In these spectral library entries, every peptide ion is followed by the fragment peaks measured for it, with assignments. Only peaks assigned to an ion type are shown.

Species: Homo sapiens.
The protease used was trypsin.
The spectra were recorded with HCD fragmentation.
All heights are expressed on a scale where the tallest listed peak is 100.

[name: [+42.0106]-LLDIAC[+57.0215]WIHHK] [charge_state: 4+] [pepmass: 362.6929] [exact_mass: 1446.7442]
│ m/z │ height │ ion │
│ 110.071 │ 22 │ Imm-H │
│ 128.107 │ 37 │ a1 │
│ 129.102 │ 7 │ y1-H2O │
│ 130.086 │ 5 │ y1-NH3 │
│ 133.043 │ 22 │ Imm-C(cam) │
│ 147.113 │ 8 │ y1 │
│ 159.092 │ 12 │ Imm-W │
│ 232.076 │ 10 │ internal-AC[+57.0215] │
│ 241.191 │ 31 │ a2 │
│ 251.176 │ 7 │ b2-H2O │
│ 266.162 │ 11 │ y2-H2O │
│ 269.186 │ 23 │ b2 │
│ 275.125 │ 11 │ internal-HH │
│ 284.171 │ 38 │ y2 │
│ 319.122 │ 34 │ internal-C[+57.0215]W-CO │
│ 347.117 │ 11 │ internal-C[+57.0215]W │
│ 352.189 │ 7 │ y5-NH3++ │
│ 360.701 │ 9 │ y5++ │
│ 384.213 │ 100 │ b3 │
│ 388.209 │ 9 │ internal-IHH │
│ 421.232 │ 21 │ y3 │
│ 432.202 │ 8 │ y6-NH3++ │
│ 437.228 │ 8 │ internal-WIH │
│ 440.716 │ 49 │ y6++ │
│ 476.234 │ 9 │ y7++ │
│ 497.298 │ 8 │ b4 │
│ 534.313 │ 21 │ y4 │
│ 720.394 │ 17 │ y5 │
Match confidence: confident, 99%